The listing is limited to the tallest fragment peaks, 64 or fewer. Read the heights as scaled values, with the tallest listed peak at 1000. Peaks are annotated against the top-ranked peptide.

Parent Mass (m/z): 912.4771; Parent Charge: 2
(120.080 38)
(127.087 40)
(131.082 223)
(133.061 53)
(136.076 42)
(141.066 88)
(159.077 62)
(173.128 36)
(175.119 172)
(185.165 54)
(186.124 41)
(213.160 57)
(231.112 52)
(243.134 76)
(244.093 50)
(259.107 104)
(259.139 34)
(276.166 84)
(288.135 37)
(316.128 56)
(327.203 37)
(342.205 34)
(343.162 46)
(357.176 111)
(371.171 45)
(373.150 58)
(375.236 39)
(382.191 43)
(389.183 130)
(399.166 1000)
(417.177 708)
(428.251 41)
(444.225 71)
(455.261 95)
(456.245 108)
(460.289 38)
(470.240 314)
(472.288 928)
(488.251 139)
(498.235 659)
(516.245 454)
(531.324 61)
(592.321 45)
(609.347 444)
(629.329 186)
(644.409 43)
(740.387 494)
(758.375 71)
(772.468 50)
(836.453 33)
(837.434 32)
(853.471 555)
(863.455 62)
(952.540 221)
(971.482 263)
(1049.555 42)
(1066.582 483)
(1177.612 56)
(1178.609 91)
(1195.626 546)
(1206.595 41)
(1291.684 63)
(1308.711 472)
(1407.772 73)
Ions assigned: [(399.17, "b4-18"), (472.29, "y4"), (417.18, "b4"), (498.24, "b5-18"), (853.47, "y7"), (1195.63, "y10"), (740.39, "y6"), (1066.58, "y9"), (1308.71, "y11"), (516.25, "b5"), (609.35, "y5"), (971.48, "b9"), (131.08, "int(GT-28)"), (952.54, "y8"), (629.33, "b6"), (175.12, "y1"), (488.25, "a5"), (389.18, "a4"), (357.18, "int(LEN)"), (456.25, "int(VLEN)"), (259.11, "b2"), (455.26, "y4-17"), (1178.61, "y10-17"), (141.07, "int(GT-18)"), (276.17, "y2"), (243.13, "int(LE)"), (1407.77, "y12"), (758.38, "b7"), (1291.68, "y11-17"), (159.08, "int(GT)"), (213.16, "int(VL)"), (1177.61, "y10-18"), (316.13, "b3"), (185.17, "int(VL-28)"), (231.11, "a2"), (244.09, "int(EN)"), (343.16, "int(ENV)"), (592.32, "y5-17"), (382.19, "int(IMH)"), (1049.56, "y9-17"), (375.24, "y3"), (120.08, "imm F"), (288.14, "a3"), (327.20, "int(NVI)"), (342.21, "int(VLE)"), (259.14, "y2-17"), (836.45, "y7-17")]
Assignment: [-17.0265]-QFGTVLENVIMHPVTR
Probability correct: 99%
PTMs: cyclisation to pyroglutamate on the N-terminus
Elemental formula: C82H130N22O23S
Precursor mass error: -0.2 ppm
Matched intensity: 90%
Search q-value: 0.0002

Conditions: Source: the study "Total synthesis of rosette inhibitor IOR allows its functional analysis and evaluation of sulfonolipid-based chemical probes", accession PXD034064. Photoaffinity probe (7.5 µM) labelling with UV crosslinking, then click chemistry to biotin-TAMRA. Streptavidin enrichment with on-bead trypsin/Lys-C digestion, or in-gel digestion. Nano-LC on a 50 cm C18 column, DDA on Q Exactive Plus/HF. Cleaved with trypsin.